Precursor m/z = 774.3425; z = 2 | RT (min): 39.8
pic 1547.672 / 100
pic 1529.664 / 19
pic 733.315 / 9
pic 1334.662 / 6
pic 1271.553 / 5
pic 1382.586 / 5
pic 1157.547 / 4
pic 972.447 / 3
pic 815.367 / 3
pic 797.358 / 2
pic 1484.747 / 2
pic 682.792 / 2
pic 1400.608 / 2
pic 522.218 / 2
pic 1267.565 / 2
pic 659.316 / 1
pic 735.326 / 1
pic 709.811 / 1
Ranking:
  EFDGKTHPGGPGSDF (confidence 0.90)
Calculated monoisotopic mass: 1546.6688 Da; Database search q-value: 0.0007; Order not shown by the fragments: D3-H7, P8-G10, P11-S13
Annotated peaks:
522.218 y5
682.792 b14-H2O^2+
709.811 y14^2+
733.315 y8
797.358 b7-H2O
815.367 b7
1267.565 b13
1271.553 y13
1382.586 b14
1400.608 y14-H2O
1547.672 precursor

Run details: The sample was obtained from Sus scrofa domesticus. The sample: material: wound fluid from dressing; time: 24 hours post infection (day 1); extract: endogenous peptides (30 kDa filtrate). Proteins were subjected to digestion with trypsin. Instrument: timsTOF HT.